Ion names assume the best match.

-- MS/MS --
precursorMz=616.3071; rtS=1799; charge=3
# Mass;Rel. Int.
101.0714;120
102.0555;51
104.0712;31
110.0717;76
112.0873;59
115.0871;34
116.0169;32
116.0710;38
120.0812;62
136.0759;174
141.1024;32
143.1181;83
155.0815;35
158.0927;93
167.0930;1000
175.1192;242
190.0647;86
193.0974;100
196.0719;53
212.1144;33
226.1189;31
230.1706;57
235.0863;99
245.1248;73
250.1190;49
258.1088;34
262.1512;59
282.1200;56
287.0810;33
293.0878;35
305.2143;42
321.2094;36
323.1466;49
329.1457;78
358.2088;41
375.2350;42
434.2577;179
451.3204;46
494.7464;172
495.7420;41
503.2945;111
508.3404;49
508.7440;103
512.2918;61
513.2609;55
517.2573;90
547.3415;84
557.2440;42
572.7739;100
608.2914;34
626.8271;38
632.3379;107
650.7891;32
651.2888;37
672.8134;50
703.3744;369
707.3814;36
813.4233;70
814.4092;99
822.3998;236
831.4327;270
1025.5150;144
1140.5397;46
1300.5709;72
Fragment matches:
| m/z | ion |
|---|---|
| 175.1192 | y1 +R |
| 262.1512 | y2 +S |
| 375.2350 | y3 +L |
| 503.2945 | y4 +Q |
| 632.3379 | y5 +E |
| 703.3744 | y6 +A |
| 831.4327 | y7 +Q |
| 1025.5150 | y8 +H[Carbamidomethyl] |
| 513.2609 | y8++ |
| 1140.5397 | y9 +D |
| 1300.5709 | y10 +C[Carbamidomethyl] |
| 650.7891 | y10++ |
| 434.2577 | b1 +[TMTpro]-E |
| 547.3415 | b2 +I |
| 822.3998 | b4 +C[Carbamidomethyl]D |
| 508.7440 | b5++ +H[Carbamidomethyl] |
| 572.7739 | b6++ +Q |
| 608.2914 | b7++ +A |
| 672.8134 | b8++ +E |
| 158.0927 | y1-NH3 |
| 245.1248 | y2-NH3 |
| 358.2088 | y3-NH3 |
| 813.4233 | y7-H2O |
| 814.4092 | y7-NH3 |
| 258.1088 | internal EQ |
| 323.1466 | internal H[Carbamidomethyl]Q |
| 329.1457 | internal QAE |
| 101.0714 | immonium Q |
| 102.0555 | immonium E |
| 110.0717 | immonium H |
| 112.0873 | immonium R-NH3 |
| 305.2143 | cleaved tag |
| 651.2888 | y10++ 13C |
Interpretation: [TMTpro]-EIC[Carbamidomethyl]DH[Carbamidomethyl]QAEQLSR
Chance of being right: 0.90
Modified residues: a TMTpro tag on the N-terminus, carbamidomethylation on C3 and carbamidomethylation on H5; Chemical formula: C69[13C]7H124N22[15N]2O27S; Share of listed intensity explained: 54%; Cleavages seen: 11 of 11; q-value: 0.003; From protein: Cytospin-B (SPECC1, Q5M775); Location: 631-642; Observed mass: 1845.899 Da; Residues whose order the peaks leave open: none

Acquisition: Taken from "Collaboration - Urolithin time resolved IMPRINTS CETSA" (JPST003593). The biological material was derived from Homo sapiens. Time-resolved IMPRINTS-CETSA was used to profile changes in protein thermal stability and abundance in HEK293 cells treated with urolithin. Cells from three biological replicates treated with DMSO or urolithin for 30 min, 2 h, 6 h and 12 h were heated and multiplexed with TMT16 labels, and each multiplex was fractionated before LC-MS. Sample conditions: strain: HEK293; material: cells; fraction: 18. Protease for the digest: trypsin. MS instrument: Q Exactive | fragmentation: HCD.